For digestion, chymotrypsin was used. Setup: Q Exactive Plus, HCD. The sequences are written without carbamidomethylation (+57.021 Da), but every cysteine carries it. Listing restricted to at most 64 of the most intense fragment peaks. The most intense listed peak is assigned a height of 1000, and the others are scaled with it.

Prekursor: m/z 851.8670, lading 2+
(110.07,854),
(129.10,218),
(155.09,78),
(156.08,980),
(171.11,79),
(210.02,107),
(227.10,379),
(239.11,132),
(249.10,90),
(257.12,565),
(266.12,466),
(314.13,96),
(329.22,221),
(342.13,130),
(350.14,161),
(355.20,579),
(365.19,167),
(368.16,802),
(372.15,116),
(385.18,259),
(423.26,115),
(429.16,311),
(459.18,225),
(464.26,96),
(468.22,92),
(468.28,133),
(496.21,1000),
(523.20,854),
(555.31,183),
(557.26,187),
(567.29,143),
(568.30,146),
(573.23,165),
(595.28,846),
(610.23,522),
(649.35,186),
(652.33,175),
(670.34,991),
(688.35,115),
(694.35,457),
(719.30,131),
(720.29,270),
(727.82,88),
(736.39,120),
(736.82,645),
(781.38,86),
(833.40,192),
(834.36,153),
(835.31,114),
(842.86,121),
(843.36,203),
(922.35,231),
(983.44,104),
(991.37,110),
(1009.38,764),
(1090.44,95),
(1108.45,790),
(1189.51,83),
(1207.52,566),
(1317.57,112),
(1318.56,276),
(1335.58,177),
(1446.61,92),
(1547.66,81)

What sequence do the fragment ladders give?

Taking the precursor at m/z 851.8670 with its charge of 2+, we get a neutral mass of 1701.719 Da.

y ladder as read from the C-terminus, with water plus a proton (19.018) as the base:
y1 156.08: +137.06 = H
y2 257.12: +101.04 = T
y3 372.15: +115.03 = D
y4 459.18: +87.03 = S
y5 573.23: +114.05 = N
y6 720.29: +147.06 = F
y8 922.35: +202.06 = a gap (could be A + M, or D + S, in either order)
y9 1009.38: +87.03 = S
y10 1108.45: +99.07 = V
y11 1207.52: +99.07 = V
y12 1335.58: +128.06 = Q
End of the y ladder to MH+: 367.15 = unidentified residues

The b series is read from the N-terminus and starts from a proton (1.007):
b ion 368.16: +367.15 = unidentified residues
b ion 496.21: +128.05 = Q
b ion 595.28: +99.07 = V
b ion 694.35: +99.07 = V
b ion 781.38: +87.03 = S
b ion 983.44: +202.06 = a gap (could be A + M, or D + S, in either order)
b ion 1446.61: +463.17 = unidentified residues
b ion 1547.66: +101.05 = T
Subtract the last b ion from the whole peptide (MH+, less water): 137.06 = H

These singly charged ions give only part of the sequence: [gap 367.15]QVVS[gap 202.06]FNSDTH.

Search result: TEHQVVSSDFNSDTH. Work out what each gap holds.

367.15 = TEH (calculated 367.149)
202.06 = SD (calculated 202.059)
The peptide's calculated mass is 1701.723 Da.

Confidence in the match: secure, 99%
Marked peaks:
110.07 → H immonium
156.08 → y1
239.11 → y2-H2O
257.12 → y2
266.12 → HQ internal
350.14 → b3-H2O
365.19 → HQV internal
368.16 → b3
372.15 → y3
459.18 → y4
464.26 → HQVV internal
468.22 → a4
496.21 → b4
567.29 → a5
573.23 → y5
595.28 → b5
694.35 → b6
720.29 → y6
727.82 → y13-H2O++
736.82 → y13++
781.38 → b7
842.86 → precursor-H2O++
843.36 → precursor-NH3++
922.35 → y8
983.44 → b9
991.37 → y9-H2O
1009.38 → y9
1090.44 → y10-H2O
1108.45 → y10
1189.51 → y11-H2O
1207.52 → y11
1317.57 → y12-H2O
1318.56 → y12-NH3
1335.58 → y12
1446.61 → b13
1547.66 → b14